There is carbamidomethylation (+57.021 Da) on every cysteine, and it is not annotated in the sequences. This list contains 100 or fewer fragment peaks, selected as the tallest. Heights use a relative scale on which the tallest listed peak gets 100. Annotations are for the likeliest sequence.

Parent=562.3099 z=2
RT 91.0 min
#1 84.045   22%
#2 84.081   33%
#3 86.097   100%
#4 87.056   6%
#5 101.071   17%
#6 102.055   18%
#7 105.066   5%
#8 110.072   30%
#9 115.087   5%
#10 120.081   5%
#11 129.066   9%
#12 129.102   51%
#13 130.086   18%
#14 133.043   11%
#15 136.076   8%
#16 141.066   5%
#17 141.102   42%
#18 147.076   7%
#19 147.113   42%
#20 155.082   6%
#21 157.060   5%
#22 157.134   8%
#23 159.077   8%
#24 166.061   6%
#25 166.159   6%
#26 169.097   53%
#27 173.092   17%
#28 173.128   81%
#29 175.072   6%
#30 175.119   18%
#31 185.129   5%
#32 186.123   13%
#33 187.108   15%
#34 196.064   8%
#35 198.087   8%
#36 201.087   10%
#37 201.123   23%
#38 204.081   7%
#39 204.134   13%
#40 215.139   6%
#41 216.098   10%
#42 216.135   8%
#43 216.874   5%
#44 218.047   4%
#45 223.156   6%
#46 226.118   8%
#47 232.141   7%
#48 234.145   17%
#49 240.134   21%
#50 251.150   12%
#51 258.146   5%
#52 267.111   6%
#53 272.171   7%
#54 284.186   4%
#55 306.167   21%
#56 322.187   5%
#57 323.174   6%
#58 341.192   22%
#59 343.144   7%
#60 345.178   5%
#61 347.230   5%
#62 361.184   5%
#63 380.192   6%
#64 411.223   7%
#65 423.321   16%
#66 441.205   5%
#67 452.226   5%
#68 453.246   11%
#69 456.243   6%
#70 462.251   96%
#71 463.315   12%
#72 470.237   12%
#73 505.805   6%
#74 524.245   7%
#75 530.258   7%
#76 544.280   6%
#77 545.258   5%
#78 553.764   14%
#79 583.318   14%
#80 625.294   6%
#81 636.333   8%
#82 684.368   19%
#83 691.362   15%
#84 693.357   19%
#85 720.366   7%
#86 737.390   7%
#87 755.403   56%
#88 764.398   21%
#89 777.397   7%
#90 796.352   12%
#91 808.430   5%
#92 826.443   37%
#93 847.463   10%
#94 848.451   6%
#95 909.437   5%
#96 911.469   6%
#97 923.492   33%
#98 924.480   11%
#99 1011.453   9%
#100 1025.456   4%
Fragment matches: immonium E-H2O = 84.05, immonium K-NH3 = 84.08, immonium L/I = 86.10, immonium E = 102.06, immonium H = 110.07, y1-H2O = 129.10, y1-NH3 = 130.09, PA-CO internal = 141.10, y1 = 147.11, AT-H2O internal = 155.08, PA internal = 169.10, AT internal = 173.09, a2 = 173.13, y2-H2O = 186.12, y2-NH3 = 187.11, b2 = 201.12, y2 = 204.13, TI internal = 215.14, PAA internal = 240.13, EH internal = 267.11, y3 = 341.19, IEH internal = 380.19, y4-H2O = 452.23, y9-H2O++ = 453.25, y9++ = 462.25, y4 = 470.24, y5 = 583.32, y6 = 684.37, y7-H2O = 737.39, y7 = 755.40, y8-H2O = 808.43, y8 = 826.44, y9 = 923.49
Proposed sequence: SLPAATIEHGK [0.99]
Modifications: none
Calculated mass: 1122.6033 Da
Precursor error: +1.7 ppm
Species: Danio rerio
Precursor neutral mass: 1122.605 Da
Order not fixed by the main ion series: S1-L2
Likely also present: QSIGNTYEGR (2+), giving y1 = 175.12, b2 = 216.10, y2 = 232.14, y3 = 361.18, y4 = 524.25, y5 = 625.29, y8 = 909.44

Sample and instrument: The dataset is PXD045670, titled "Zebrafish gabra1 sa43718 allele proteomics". The sample analysed here came from Danio rerio. Sample details: material: whole brain homogenate. enzyme=trypsin. The instrument was Q Exactive.